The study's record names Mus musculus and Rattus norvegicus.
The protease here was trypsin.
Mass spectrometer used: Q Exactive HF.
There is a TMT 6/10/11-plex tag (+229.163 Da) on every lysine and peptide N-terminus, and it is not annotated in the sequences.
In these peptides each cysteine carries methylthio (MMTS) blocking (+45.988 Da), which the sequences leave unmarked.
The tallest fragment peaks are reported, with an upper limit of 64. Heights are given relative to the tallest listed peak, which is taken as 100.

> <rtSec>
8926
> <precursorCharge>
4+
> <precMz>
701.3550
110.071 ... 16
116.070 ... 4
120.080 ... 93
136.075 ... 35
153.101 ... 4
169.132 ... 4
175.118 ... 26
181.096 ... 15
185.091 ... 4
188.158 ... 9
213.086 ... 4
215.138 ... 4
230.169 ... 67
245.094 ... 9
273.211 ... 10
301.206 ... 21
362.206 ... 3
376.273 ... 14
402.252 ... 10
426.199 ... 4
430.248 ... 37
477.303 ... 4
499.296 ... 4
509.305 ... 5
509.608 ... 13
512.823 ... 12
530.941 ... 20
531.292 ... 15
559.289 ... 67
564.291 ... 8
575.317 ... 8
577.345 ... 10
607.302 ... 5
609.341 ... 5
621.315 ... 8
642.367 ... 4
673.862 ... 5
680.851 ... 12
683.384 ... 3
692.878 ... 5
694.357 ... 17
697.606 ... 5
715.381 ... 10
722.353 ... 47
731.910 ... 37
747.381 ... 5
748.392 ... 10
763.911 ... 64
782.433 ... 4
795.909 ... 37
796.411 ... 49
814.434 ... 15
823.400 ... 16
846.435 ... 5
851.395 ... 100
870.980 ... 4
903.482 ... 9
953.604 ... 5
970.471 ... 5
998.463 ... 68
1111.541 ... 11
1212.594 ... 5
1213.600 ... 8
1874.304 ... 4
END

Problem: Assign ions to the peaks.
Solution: 175.118 y1; 509.305 y7++; 609.341 y9++; 673.862 y10++; 747.381 y11++; 795.909 y12++; 530.941 y12+++; 846.435 y13++; 694.357 y16+++; 301.206 b1; 430.248 b2; 559.289 b3; 722.353 b4; 851.395 b5; 998.463 b6; 1111.541 b7; 1212.594 b8; 499.296 y5-CH4SO; 953.604 y7-CH4SO; 477.303 y7-CH4SO++; 577.345 y9-CH4SO++; 715.381 y11-CH4SO++; 763.911 y12-CH4SO++; 814.434 y13-CH4SO++; 273.211 a1; 402.252 a2; 531.292 a3; 823.400 a5; 970.471 a6; 215.138 int(LT); 245.094 int(PM(+15.99)); 362.206 int(FLT); 120.080 immonium F; 136.075 immonium Y; 230.169 tag ion; 796.411 y12++ iso1

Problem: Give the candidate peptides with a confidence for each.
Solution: AEEYEFLTPM(+15.99)EEAPKGM(+15.99)LAR (0.99)